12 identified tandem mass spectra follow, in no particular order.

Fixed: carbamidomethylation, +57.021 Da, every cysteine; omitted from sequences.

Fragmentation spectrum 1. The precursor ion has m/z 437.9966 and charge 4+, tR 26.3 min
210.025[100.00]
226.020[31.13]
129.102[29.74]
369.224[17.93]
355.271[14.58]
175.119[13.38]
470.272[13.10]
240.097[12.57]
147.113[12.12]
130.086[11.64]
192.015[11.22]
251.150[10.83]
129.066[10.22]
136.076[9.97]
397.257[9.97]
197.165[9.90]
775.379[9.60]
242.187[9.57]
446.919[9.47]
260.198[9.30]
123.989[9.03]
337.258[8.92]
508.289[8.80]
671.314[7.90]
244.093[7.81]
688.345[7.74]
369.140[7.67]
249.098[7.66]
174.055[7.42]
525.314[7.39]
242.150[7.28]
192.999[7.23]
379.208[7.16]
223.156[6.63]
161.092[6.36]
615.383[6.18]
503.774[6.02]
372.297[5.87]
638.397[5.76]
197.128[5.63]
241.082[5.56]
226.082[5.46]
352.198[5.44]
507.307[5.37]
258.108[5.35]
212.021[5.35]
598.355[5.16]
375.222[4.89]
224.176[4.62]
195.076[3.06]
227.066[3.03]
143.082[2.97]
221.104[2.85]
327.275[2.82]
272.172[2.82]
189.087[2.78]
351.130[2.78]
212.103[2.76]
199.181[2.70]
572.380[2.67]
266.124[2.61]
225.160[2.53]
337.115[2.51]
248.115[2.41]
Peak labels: 147.113 [y1]; 260.198 [y2]; 397.257 [y3]; 525.314 [y4]; 638.397 [y5]; 242.187 [b2]; 355.271 [b3]; 598.355 [b5]; 129.102 [y1-H2O]; 130.086 [y1-NH3]; 507.307 [y4-H2O]; 508.289 [y4-NH3]; 375.222 [y6-NH3(2+)]; 503.774 [y8-NH3(2+)]; 224.176 [b2-H2O]; 225.160 [b2-NH3]; 337.258 [b3-H2O]; 327.275 [a3]; 379.208 [int. IQH]
Matches:
1. KLIQDQQEQIQHLK, very strong
Modified residues: none | Precursor mass error: -0.4 ppm | Cleavages seen: 8 of 13

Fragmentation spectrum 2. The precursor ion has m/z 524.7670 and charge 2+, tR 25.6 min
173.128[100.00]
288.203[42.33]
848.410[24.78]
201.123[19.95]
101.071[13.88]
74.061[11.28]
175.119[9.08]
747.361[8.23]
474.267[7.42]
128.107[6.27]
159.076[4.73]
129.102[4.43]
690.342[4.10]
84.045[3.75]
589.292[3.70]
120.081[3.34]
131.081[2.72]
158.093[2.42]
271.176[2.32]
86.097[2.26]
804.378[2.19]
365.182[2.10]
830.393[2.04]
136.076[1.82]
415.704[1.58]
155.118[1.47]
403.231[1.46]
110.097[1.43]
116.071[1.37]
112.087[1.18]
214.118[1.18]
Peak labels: 175.119 [y1]; 288.203 [y2]; 403.231 [y3]; 474.267 [y4]; 589.292 [y5]; 690.342 [y6]; 747.361 [y7]; 848.410 [y8]; 201.123 [b2]; 158.093 [y1-NH3]; 271.176 [y2-NH3]; 365.182 [y7-H2O(2+)]; 830.393 [y8-H2O]; 415.704 [y8-H2O(2+)]; 74.061 [a1]; 173.128 [a2]; 131.081 [int. TG-CO]; 159.076 [int. TG]; 86.097 [immonium L/I]; 112.087 [immonium R-NH3]
Matches:
1. TVTGTDADLR, very strong
Modified residues: none | Precursor mass error: -0.2 ppm | Cleavages seen: 8 of 9

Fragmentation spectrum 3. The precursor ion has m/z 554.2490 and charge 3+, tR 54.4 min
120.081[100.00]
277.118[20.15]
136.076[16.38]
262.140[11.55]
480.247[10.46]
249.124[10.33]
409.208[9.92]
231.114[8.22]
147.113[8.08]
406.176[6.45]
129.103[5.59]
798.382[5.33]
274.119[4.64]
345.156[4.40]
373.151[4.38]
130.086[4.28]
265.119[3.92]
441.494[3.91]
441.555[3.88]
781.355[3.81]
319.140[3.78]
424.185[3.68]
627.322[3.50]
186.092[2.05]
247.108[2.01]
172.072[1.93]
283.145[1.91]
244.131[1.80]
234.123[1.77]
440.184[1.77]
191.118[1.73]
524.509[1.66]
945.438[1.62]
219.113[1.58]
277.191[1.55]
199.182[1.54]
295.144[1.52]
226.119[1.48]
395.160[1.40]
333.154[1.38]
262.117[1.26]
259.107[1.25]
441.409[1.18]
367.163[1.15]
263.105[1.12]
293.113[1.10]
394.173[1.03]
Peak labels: 147.113 [y1]; 262.140 [y2]; 409.208 [y3]; 480.247 [y4]; 627.322 [y5]; 798.382 [y7]; 945.438 [y8]; 277.118 [b2]; 424.185 [b3]; 129.103 [y1-H2O]; 130.086 [y1-NH3]; 244.131 [y2-H2O]; 781.355 [y7-NH3]; 259.107 [b2-H2O]; 406.176 [b3-H2O]; 249.124 [a2]; 172.072 [int. GN]; 191.118 [int. FA-CO]; 219.113 [int. FA]; 234.123 [int. NF-CO]; 262.117 [int. NF]; 263.105 [int. FD]; 265.119 [int. EY-CO]; 293.113 [int. EY]; 295.144 [int. FF]; 319.140 [int. FGN]; 333.154 [int. NFA]; 440.184 [int. FEY]; 120.081 [immonium F]; 136.076 [immonium Y]
Matches:
1. EFFEYFGNFAFDK, very strong
Modified residues: none | Precursor mass error: +0.4 ppm | Cleavages seen: 9 of 12

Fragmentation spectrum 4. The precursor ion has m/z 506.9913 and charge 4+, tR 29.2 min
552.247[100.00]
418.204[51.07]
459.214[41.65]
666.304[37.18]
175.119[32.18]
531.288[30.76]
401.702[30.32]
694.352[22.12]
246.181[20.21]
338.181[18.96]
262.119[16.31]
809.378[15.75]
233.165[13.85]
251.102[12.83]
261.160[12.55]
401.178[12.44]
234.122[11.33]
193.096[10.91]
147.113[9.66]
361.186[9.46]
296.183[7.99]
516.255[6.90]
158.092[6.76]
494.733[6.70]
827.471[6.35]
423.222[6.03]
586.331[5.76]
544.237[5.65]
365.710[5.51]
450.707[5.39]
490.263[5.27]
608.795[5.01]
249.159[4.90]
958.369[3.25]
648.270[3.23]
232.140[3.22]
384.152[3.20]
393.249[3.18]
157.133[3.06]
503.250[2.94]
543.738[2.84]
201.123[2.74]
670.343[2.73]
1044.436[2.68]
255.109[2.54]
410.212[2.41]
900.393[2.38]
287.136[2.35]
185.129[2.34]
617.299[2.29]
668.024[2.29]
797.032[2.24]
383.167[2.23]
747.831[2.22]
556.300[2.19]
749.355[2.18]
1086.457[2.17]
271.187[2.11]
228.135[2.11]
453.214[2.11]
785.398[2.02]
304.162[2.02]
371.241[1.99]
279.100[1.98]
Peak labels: 175.119 [y1]; 304.162 [y2]; 418.204 [y3]; 531.288 [y4]; 694.352 [y5]; 809.378 [y6]; 401.702 [b6(2+)]; 459.214 [b7(2+)]; 494.733 [b8(2+)]; 552.247 [b9(2+)]; 608.795 [b10(2+)]; 666.304 [b11(2+)]; 747.831 [b12(2+)]; 158.092 [y1-NH3]; 287.136 [y2-NH3]; 401.178 [y3-NH3]; 296.183 [b2-NH3]; 556.300 [b4-NH3]; 670.343 [b5-NH3]; 900.393 [b7-NH3]; 1086.457 [b9-NH3]; 543.738 [b9-NH3(2+)]; 228.135 [int. IN]; 251.102 [int. DY-CO]; 279.100 [int. DY]
Matches:
1. RRPYNDDADIDYINER, very strong
Modified residues: none | Precursor mass error: +0.6 ppm | Cleavages seen: 10 of 15

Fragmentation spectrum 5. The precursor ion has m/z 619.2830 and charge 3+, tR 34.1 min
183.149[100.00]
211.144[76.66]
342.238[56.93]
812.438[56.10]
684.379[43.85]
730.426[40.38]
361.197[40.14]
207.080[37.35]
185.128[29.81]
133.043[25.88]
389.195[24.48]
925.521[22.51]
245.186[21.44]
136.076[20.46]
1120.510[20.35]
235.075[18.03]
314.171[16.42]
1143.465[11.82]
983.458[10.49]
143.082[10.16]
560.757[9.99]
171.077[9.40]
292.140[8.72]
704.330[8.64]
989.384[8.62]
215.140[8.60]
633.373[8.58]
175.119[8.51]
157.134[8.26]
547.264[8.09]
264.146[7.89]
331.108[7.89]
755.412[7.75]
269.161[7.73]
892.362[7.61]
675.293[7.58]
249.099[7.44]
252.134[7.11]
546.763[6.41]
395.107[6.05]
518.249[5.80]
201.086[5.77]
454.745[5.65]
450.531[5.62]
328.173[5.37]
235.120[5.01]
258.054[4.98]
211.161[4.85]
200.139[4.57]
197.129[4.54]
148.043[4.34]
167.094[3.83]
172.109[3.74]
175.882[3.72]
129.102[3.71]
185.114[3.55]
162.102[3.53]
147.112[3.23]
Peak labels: 245.186 [y2]; 342.238 [y3]; 633.373 [y6]; 730.426 [y7]; 235.075 [b2]; 395.107 [b3]; 171.077 [b2-CH4SO]; 331.108 [b3-CH4SO]; 207.080 [a2]; 252.134 [int. PPG]; 292.140 [int. PGH]; 328.173 [int. GGGR]; 389.195 [int. PPGH]; 133.043 [immonium C(cam)]
Matches:
1. M[+15.9949]SCGGGRPFCPPGHPLL, strong
Modified residues: oxidation on M1 | Precursor mass error: -3.0 ppm | Cleavages seen: 6 of 16

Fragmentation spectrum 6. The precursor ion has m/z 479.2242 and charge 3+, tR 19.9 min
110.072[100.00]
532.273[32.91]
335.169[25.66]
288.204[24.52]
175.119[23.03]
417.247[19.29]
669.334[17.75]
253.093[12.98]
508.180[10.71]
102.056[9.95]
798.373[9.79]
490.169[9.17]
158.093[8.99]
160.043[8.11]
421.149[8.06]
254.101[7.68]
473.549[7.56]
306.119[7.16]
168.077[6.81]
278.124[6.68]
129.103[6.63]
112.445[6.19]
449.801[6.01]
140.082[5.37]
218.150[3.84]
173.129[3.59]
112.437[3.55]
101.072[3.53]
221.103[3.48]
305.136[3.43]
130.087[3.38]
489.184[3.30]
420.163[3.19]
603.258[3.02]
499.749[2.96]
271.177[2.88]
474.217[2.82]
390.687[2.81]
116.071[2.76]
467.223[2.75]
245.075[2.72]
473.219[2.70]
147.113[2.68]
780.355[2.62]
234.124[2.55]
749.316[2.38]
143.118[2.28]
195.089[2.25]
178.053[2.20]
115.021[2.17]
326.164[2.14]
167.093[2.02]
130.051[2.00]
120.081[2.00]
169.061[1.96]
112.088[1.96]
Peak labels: 175.119 [y1]; 288.204 [y2]; 417.247 [y3]; 532.273 [y4]; 669.334 [y5]; 335.169 [y5(2+)]; 798.373 [y6]; 499.749 [y8(2+)]; 271.177 [y2-NH3]; 326.164 [y5-H2O(2+)]; 390.687 [y6-H2O(2+)]; 168.077 [b2-H2O]; 169.061 [b2-NH3]; 305.136 [b3-H2O]; 306.119 [b3-NH3]; 420.163 [b4-H2O]; 421.149 [b4-NH3]; 508.180 [b5-NH3]; 254.101 [b5-H2O(2+)]; 749.316 [b7-H2O]; 101.072 [a1]; 158.093 [a2]; 473.219 [p-H2O(3+)]; 473.549 [p-NH3(3+)]; 167.093 [int. GH-CO]; 195.089 [int. GH]; 245.075 [int. DE]; 253.093 [int. HD]; 467.223 [int. SLEH]; 102.056 [immonium E]; 110.072 [immonium H]; 112.088 [immonium R-NH3]
Matches:
1. QGHDSLEHDELR, very strong
Modified residues: none | Precursor mass error: +1.4 ppm | Cleavages seen: 7 of 11

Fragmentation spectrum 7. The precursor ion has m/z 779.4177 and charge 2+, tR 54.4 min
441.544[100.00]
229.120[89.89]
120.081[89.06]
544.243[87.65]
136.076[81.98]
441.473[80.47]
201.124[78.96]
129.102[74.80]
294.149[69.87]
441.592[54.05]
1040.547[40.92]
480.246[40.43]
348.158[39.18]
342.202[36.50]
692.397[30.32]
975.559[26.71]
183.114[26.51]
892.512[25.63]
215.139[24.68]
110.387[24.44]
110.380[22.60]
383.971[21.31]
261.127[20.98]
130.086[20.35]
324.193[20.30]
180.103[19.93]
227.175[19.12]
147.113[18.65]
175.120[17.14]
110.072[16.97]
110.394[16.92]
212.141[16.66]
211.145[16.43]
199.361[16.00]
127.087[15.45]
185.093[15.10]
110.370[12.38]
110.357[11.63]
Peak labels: 147.113 [y1]; 294.149 [y2]; 544.243 [y4]; 229.120 [b2]; 342.202 [b3]; 129.102 [y1-H2O]; 130.086 [y1-NH3]; 480.246 [y4-CH4SO]; 692.397 [y6-CH4SO]; 892.512 [y8-CH4SO]; 324.193 [b3-H2O]; 201.124 [a2]; 348.158 [int. LM[+15.9949]S]; 136.076 [immonium Y]
Matches:
1. LDILM[+15.9949]SLVLSYM[+15.9949]K, strong
Modified residues: oxidation on M5 and oxidation on M12 | Precursor mass error: +0.9 ppm | Cleavages seen: 5 of 12

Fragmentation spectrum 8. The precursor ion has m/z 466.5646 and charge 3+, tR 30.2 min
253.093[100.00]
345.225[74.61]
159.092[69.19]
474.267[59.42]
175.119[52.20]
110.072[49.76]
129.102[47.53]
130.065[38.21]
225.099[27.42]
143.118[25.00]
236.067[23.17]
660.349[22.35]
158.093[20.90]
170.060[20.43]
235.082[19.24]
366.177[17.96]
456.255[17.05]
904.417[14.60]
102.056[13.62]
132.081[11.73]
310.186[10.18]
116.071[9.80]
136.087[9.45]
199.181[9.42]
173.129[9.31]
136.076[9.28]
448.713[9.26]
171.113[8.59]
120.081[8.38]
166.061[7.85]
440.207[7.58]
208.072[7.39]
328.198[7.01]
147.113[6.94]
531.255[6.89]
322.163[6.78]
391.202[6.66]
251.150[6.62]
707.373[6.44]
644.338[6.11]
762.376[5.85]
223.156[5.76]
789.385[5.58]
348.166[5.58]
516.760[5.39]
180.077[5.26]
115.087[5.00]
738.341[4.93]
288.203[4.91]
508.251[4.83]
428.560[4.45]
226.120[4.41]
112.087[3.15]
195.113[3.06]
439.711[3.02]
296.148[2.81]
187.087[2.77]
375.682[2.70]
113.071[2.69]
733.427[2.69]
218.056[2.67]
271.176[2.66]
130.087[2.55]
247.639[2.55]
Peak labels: 175.119 [y1]; 288.203 [y2]; 345.225 [y3]; 474.267 [y4]; 660.349 [y5]; 789.385 [y6]; 904.417 [y7]; 516.760 [y8(2+)]; 253.093 [b2]; 366.177 [b3]; 247.639 [b4(2+)]; 738.341 [b6]; 158.093 [y1-NH3]; 271.176 [y2-NH3]; 328.198 [y3-NH3]; 456.255 [y4-H2O]; 322.163 [y5-NH3(2+)]; 508.251 [y8-NH3(2+)]; 235.082 [b2-H2O]; 348.166 [b3-H2O]; 296.148 [b5-H2O(2+)]; 225.099 [a2]; 143.118 [int. GL-CO]; 171.113 [int. GL]; 223.156 [int. HI-CO]; 251.150 [int. HI]; 102.056 [immonium E]; 110.072 [immonium H]; 112.087 [immonium R-NH3]; 159.092 [immonium W]
Matches:
1. DHIKDEWEGLR, very strong
Modified residues: none | Precursor mass error: -1.1 ppm | Cleavages seen: 9 of 10

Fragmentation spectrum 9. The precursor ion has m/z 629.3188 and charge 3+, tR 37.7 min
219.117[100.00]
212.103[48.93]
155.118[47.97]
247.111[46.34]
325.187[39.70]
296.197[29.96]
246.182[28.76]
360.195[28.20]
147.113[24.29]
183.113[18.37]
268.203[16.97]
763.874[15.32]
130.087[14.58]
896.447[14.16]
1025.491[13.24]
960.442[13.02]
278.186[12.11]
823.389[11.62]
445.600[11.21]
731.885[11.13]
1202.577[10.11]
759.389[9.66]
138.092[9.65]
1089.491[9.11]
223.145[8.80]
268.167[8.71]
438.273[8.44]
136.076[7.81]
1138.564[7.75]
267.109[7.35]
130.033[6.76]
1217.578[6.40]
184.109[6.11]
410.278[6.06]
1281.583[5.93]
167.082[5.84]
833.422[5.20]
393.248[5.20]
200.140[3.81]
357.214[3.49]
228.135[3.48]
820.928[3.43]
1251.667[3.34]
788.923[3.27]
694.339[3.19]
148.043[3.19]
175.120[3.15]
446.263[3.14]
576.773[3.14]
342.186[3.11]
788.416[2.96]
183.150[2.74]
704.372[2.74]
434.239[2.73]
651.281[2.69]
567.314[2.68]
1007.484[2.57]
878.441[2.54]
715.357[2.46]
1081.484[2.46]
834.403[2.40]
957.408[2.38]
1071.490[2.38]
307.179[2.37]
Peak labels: 147.113 [y1]; 246.182 [y2]; 446.263 [y4]; 694.339 [y6]; 823.389 [y7]; 960.442 [y8]; 1089.491 [y9]; 1202.577 [y10]; 715.357 [y12(2+)]; 763.874 [y13(2+)]; 247.111 [b2]; 360.195 [b3]; 130.087 [y1-NH3]; 357.214 [y3-H2O]; 759.389 [y7-CH4SO]; 896.447 [y8-CH4SO]; 1025.491 [y9-CH4SO]; 1071.490 [y9-H2O]; 1251.667 [y11-CH4SO]; 731.885 [y13-CH4SO(2+)]; 183.113 [b2-CH4SO]; 296.197 [b3-CH4SO]; 342.186 [b3-H2O]; 393.248 [b4-CH4SO]; 219.117 [a2]; 184.109 [int. PN-CO]; 200.140 [int. NL-CO]; 212.103 [int. PN]; 228.135 [int. NL]; 267.109 [int. EH]; 325.187 [int. LPN]; 438.273 [int. LPNL]; 567.314 [int. PNLLE]; 704.372 [int. PNLLEH]
Matches:
1. M[+15.9949]VLPNLLEHETM[+15.9949]AEVK, very strong
Modified residues: oxidation on M1 and oxidation on M12 | Precursor mass error: +1.1 ppm | Cleavages seen: 11 of 15

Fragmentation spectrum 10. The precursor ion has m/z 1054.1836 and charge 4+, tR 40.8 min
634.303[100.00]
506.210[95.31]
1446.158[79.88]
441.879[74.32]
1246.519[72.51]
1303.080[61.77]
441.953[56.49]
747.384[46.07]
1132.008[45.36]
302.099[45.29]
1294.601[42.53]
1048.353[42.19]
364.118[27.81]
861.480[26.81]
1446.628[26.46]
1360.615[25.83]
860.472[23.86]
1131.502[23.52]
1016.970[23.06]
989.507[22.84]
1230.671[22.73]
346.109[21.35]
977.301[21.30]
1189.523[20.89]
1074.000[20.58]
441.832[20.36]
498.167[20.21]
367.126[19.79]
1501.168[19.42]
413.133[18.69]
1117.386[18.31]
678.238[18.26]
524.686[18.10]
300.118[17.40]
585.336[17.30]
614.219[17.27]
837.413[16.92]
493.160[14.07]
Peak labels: 506.210 [y4]; 634.303 [y5]; 747.384 [y6]; 860.472 [y7]; 989.507 [y8]; 1230.671 [y10]; 837.413 [y14(2+)]; 1074.000 [y18(2+)]; 1131.502 [y19(2+)]; 1246.519 [y21(2+)]; 1303.080 [y22(2+)]; 364.118 [b3]; 493.160 [b4]; 678.238 [b7]; 1501.168 [y26-H2O(2+)]; 300.118 [b3-CH4SO]; 346.109 [b3-H2O]; 977.301 [b10-H2O]; 1048.353 [b11-H2O]; 302.099 [int. ADD]; 1132.008 [y19(2+)+i]
Matches:
1. M[+15.9949]ESEGGADDSAEEGDLLDDDDNEDRGDDQLELIKDDEK, strong
Modified residues: oxidation on M1 | Precursor mass error: +0.2 ppm | Cleavages seen: 14 of 37

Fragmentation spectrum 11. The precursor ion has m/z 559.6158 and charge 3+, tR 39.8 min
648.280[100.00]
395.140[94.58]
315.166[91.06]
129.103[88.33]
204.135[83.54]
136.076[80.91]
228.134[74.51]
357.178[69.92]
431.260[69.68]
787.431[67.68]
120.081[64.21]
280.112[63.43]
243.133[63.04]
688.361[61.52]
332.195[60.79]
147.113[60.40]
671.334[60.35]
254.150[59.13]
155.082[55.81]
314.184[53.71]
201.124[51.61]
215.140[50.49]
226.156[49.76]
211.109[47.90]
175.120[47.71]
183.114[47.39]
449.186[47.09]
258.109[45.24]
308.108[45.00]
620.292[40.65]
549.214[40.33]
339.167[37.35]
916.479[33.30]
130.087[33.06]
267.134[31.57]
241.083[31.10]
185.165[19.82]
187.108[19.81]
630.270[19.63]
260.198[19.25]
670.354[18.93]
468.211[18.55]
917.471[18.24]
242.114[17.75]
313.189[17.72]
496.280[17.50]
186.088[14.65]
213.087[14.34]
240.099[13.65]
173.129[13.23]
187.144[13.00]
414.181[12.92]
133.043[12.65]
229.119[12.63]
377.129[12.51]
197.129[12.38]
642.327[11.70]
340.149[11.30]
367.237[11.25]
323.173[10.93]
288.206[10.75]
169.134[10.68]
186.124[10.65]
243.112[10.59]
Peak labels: 147.113 [y1]; 204.135 [y2]; 332.195 [y3]; 431.260 [y4]; 688.361 [y6]; 787.431 [y7]; 916.479 [y8]; 308.108 [b2]; 395.140 [b3]; 549.214 [b5]; 648.280 [b6]; 129.103 [y1-H2O]; 130.087 [y1-NH3]; 186.124 [y2-H2O]; 187.108 [y2-NH3]; 314.184 [y3-H2O]; 315.166 [y3-NH3]; 670.354 [y6-H2O]; 671.334 [y6-NH3]; 377.129 [b3-H2O]; 630.270 [b6-H2O]; 133.043 [a1]; 280.112 [a2]; 620.292 [a6]; 155.082 [int. PG]; 186.088 [int. QG]; 201.124 [int. EV-CO]; 211.109 [int. EV-H2O]; 215.140 [int. IE-CO]; 228.134 [int. VQ]; 229.119 [int. EV]; 240.099 [int. QE-H2O]; 242.114 [int. SPG]; 243.133 [int. IE]; 254.150 [int. PGV]; 258.109 [int. QE]; 339.167 [int. EVQ-H2O]; 357.178 [int. EVQ]; 367.237 [int. PGVI]; 496.280 [int. PGVIE]; 120.081 [immonium F]
Matches:
1. CFSPGVIEVQEVQGK, very strong
Modified residues: only the fixed ones | Precursor mass error: +1.0 ppm | Cleavages seen: 11 of 14

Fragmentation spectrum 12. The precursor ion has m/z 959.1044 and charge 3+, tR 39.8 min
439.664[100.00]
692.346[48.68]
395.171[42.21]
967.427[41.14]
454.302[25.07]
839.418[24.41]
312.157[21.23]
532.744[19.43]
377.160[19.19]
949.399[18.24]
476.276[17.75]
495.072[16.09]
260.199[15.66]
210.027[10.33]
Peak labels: 260.199 [y2]; 476.276 [y4]; 692.346 [y6]; 839.418 [y7]; 395.171 [b3]; 967.427 [b8]; 532.744 [b9(2+)]; 377.160 [b3-H2O]; 949.399 [b8-H2O]; 312.157 [int. PVD]
Matches:
1. EQHLSENEPVDTNSDNNLFTDTDLK, strong
Modified residues: none | Precursor mass error: +4.2 ppm | Cleavages seen: 7 of 24

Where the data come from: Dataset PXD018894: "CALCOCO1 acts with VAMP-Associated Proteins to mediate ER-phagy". The origin of the sample is Homo sapiens. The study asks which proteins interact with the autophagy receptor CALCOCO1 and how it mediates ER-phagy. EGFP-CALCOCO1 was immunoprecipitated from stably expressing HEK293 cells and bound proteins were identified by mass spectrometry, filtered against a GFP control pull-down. Experimental condition: strain: Flp-In T-REx HEK293; material: cell lysate; genotype: stable expression of EGFP-CALCOCO1; treatment: bait: EGFP-CALCOCO1; extract: GFP immunoprecipitate. The enzyme used for digestion was trypsin. Instrument: Q Exactive, HCD.